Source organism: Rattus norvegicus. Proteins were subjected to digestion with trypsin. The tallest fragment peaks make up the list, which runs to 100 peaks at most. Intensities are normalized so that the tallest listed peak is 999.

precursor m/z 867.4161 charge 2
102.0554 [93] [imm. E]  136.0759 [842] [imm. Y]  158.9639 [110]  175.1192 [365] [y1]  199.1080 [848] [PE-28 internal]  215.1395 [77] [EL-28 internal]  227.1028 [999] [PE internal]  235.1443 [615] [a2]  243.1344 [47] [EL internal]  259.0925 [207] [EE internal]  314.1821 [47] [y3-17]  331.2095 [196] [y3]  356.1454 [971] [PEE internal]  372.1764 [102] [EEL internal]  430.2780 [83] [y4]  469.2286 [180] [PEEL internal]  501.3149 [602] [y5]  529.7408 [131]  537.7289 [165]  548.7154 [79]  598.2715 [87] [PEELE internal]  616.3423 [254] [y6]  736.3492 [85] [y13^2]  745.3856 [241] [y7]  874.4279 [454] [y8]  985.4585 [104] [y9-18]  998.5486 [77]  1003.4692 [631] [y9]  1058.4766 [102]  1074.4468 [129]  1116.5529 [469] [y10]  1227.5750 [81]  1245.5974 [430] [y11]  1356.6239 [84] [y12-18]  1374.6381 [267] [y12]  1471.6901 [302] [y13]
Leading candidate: YVPEELEEEDAVGVR (near certain)
PTMs: none; Monoisotopic mass: 1732.8156 Da; Backbone bonds with an ion: 12 of 14; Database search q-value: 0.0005; Neutral mass: 1732.818 Da; Cleavage: one end was not made by the enzyme; Residues the ladder does not order: Y1-V2, G13-V14